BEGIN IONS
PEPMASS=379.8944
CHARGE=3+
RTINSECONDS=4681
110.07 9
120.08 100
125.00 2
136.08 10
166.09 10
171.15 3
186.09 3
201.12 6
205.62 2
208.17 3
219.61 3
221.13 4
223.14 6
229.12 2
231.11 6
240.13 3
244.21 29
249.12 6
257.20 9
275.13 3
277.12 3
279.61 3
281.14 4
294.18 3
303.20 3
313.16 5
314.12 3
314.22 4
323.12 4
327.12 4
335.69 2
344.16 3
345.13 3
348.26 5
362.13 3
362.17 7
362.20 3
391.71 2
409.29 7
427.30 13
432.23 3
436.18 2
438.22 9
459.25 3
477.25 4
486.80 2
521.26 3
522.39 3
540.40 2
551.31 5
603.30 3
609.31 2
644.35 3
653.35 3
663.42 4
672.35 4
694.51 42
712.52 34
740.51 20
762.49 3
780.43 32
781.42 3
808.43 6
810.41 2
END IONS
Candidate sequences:
- FEVVQKLKF | 99%
PTMs: none
Error: +1.7 ppm
Bond coverage: 5 of 8
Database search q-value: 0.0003
Source protein: Copine-3 (CPNE3, O75131)
Organism: Homo sapiens
Precursor neutral mass: 1136.661 Da
What each peak is:
120.08 → Imm-F
166.09 → y1+
249.12 → a2+
277.12 → b2+
294.18 → y2+
486.80 → b8++
663.42 → y5+
762.49 → y6+

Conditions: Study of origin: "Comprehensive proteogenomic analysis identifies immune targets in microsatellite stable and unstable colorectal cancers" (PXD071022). Taxon: Homo sapiens. Conditions of this sample: material: primary tumor tissue (large intestine); clinical group: colorectal adenocarcinoma; extract: HLA class I peptides (W6/32 immunoprecipitation). No protease step here; the peptides were measured undigested. Measured on Orbitrap Ascend.